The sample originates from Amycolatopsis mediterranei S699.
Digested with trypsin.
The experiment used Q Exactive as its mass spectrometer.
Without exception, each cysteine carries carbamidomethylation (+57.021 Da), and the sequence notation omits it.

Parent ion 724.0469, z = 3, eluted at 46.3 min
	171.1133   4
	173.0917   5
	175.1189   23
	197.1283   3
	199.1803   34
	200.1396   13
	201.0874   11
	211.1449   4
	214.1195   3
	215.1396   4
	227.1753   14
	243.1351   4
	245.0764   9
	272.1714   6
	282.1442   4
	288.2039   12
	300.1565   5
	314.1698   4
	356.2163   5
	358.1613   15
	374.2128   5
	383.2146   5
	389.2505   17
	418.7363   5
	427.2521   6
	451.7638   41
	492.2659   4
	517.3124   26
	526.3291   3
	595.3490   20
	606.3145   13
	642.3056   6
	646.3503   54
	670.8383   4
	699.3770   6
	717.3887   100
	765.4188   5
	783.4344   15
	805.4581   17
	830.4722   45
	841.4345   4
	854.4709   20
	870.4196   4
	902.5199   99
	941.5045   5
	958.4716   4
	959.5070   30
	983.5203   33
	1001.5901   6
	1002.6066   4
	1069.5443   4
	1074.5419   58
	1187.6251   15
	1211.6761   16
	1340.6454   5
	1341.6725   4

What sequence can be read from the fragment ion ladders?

The neutral mass is 2169.119 Da for the 3+ precursor at m/z 724.0469.

The y-ion series, read from the C-terminus, with a start of 19.018 (water plus a proton):
y1 175.1189: +156.1011 = R
y2 288.2039: +113.0850 = L/I
y3 389.2505: +101.0466 = T
y4 517.3124: +128.0619 = Q
y5 646.3503: +129.0379 = E
y6 717.3887: +71.0384 = A
y7 830.4722: +113.0835 = L/I
y8 959.5070: +129.0348 = E
y9 1074.5419: +115.0349 = D
y10 1187.6251: +113.0832 = L/I
What remains between the final y ion and the whole peptide (MH+)? 982.50 = residues not identified by this step

b series, N-terminal end first, starting from the mass of a proton (1.007):
b 214.1195: +213.1122 = a gap consistent with G + R, or N + V
b 595.3490: +381.2295 = residues not identified by this step
b 783.4344: +188.0854 = a gap consistent with S + T
b 854.4709: +71.0365 = A
b 983.5203: +129.0494 = E

These singly charged ions give only part of the sequence: [213.1122 Da][381.2295 Da][188.0854 Da]AELDELAEQTLR. Any L could be I.

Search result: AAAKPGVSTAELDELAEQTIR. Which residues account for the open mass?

- AAA: calculated 213.111, observed 213.1122
- KPGV: calculated 381.238, observed 381.2295
- ST: calculated 188.080, observed 188.0854
Peptide mass: 2169.128 Da (calculated).

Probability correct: 99%
Peaks accounted for:
173.0917 → int. TA
175.1189 → y1
197.1283 → int. TI-H2O
200.1396 → int. AK
201.0874 → int. AE
214.1195 → b3
215.1396 → int. TI
243.1351 → int. EL
245.0764 → int. DE
288.2039 → y2
314.1698 → int. AEL
358.1613 → int. ELD
383.2146 → b9-H2O++
389.2505 → y3
418.7363 → b10-H2O++
492.2659 → b11++
517.3124 → y4
595.3490 → b7
606.3145 → b13++
646.3503 → y5
670.8383 → b14++
699.3770 → y6-H2O
717.3887 → y6
765.4188 → b9-H2O
783.4344 → b9
830.4722 → y7
854.4709 → b10
941.5045 → y8-H2O
959.5070 → y8
983.5203 → b11
1074.5419 → y9
1187.6251 → y10
Likely also present: IIEAVETDSPIVPPLSHVPR (3+, m/z 723.73): b2 227.1753, y2 272.1714, b3 356.2163, b4 427.2521, y8 902.5199, b9 958.4716, y9 1001.5901